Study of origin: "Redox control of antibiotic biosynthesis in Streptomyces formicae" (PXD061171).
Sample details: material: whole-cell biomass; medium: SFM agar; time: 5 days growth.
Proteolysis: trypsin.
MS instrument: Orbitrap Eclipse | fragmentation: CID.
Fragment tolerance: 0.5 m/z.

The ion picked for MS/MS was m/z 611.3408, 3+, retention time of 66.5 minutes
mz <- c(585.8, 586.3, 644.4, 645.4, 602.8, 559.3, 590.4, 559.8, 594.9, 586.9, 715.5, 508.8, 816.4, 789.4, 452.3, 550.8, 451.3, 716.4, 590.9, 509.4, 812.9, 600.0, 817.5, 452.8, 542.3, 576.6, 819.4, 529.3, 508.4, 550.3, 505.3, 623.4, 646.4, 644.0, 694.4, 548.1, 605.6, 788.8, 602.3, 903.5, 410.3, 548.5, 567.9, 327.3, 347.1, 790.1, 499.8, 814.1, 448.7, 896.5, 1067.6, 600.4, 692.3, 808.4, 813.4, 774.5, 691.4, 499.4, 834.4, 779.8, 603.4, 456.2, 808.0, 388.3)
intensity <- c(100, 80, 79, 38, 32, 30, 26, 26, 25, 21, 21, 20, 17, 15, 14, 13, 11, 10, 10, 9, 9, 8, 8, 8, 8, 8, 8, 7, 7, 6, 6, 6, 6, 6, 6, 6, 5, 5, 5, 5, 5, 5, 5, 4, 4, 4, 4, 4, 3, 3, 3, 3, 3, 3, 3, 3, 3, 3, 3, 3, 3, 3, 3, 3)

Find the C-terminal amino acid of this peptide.
That is arginine (R).

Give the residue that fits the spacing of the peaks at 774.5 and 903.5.
A gap of 129.0 fits glutamate (E), residue mass 129.0.

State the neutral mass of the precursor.
Applying (m/z − 1.00728) × 3 yields 1831.001 Da.

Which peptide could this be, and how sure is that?
#1 (tmtpro)-APTSIELTAPAEATR - very high

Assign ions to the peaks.
347.1 is y3, 452.3 is b6 2+, 508.8 is b7 2+, 529.3 is y5-H2O, 559.3 is b8 2+, 586.3 is y11 2+, 594.9 is b9 2+, 644.4 is y6, 645.4 is y6 M+1, 715.5 is y7, 716.4 is y7 M+1, 774.5 is b5, 816.4 is y8, 817.5 is y8 M+1, 903.5 is b6

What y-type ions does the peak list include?
y3, y6, y7, y8 and y11.

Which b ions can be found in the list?
b5, b6, b7, b8 and b9.

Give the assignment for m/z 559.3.
Ion: b8 2+. m/z: 559.3. Corresponds to the first 8 residues (APTSIELT), charge 2+.